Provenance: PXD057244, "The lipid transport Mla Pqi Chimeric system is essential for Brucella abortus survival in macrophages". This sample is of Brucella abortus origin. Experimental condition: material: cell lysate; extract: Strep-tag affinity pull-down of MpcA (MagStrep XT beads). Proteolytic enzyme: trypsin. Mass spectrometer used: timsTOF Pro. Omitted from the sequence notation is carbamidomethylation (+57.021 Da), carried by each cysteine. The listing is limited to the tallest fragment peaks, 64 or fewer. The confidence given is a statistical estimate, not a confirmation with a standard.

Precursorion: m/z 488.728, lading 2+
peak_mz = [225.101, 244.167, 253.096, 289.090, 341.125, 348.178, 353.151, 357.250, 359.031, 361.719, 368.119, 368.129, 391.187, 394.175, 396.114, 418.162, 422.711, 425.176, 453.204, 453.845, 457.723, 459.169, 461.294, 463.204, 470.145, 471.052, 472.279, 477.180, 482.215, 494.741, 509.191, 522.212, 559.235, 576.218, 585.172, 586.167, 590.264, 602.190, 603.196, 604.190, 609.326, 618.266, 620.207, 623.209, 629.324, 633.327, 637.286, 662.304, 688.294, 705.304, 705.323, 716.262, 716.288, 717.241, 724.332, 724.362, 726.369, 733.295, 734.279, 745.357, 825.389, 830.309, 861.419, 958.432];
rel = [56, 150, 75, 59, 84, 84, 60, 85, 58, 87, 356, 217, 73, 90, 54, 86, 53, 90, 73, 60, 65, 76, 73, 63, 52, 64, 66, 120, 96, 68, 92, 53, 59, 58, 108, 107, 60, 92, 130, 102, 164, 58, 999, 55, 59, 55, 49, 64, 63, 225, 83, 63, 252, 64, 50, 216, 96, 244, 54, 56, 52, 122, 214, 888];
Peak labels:
y2 +PK 244.167
b8 733.295
b5-CH4SO 394.175
b8-NH3 716.262
a8 705.304
Peptide: (pyro)-QAAM(ox)GAGFPK
P(correct): 60%